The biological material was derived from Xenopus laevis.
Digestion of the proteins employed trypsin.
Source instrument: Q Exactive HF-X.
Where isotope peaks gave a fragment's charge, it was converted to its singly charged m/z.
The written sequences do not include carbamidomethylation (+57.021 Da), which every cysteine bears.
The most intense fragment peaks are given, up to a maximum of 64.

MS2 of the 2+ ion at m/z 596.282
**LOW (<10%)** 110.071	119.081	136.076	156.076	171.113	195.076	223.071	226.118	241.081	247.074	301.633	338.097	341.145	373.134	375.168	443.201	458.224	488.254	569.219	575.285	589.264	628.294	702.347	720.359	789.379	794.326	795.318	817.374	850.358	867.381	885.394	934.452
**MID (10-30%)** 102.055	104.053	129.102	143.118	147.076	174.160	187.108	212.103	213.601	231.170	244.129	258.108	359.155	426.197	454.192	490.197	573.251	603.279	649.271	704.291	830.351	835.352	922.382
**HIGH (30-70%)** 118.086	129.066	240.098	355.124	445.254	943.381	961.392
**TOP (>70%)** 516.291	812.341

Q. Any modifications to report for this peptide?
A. No modification to report.

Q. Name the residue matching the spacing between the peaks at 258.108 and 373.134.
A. Peak-to-peak difference 115.026; matches aspartate (D), residue mass 115.027.

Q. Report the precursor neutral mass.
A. Neutral mass = 2 × (m/z − 1.00728) = 1190.549 Da.

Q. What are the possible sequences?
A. EQDVDKDMIV [almost certain]

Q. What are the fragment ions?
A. 102.055 is a1, 104.053 is Imm-M, 118.086 is y1, 231.170 is y2, 240.098 is b2-H2O, 241.081 is b2-NH3, 244.129 is int(DK), 247.074 is int(DM), 258.108 is b2, 355.124 is b3-H2O, 359.155 is int(DKD), 373.134 is b3, 375.168 is int(KDM), 454.192 is b4-H2O, 458.224 is int(DVDK), 488.254 is int(KDMI), 490.197 is int(DKDM), 569.219 is b5-H2O, 702.347 is y6-H2O, 720.359 is y6, 812.341 is b7-H2O, 830.351 is b7, 934.452 is y8, 943.381 is b8-H2O, 961.392 is b8

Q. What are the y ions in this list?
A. y1, y2, y6 and y8.

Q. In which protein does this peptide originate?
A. SPARC (sparc, P36378), residues 291 to 300; number of other genes with the same peptide: 2.

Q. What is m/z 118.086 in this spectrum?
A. The signal at m/z 118.086 is annotated y1: the last residue (V), charge 1+.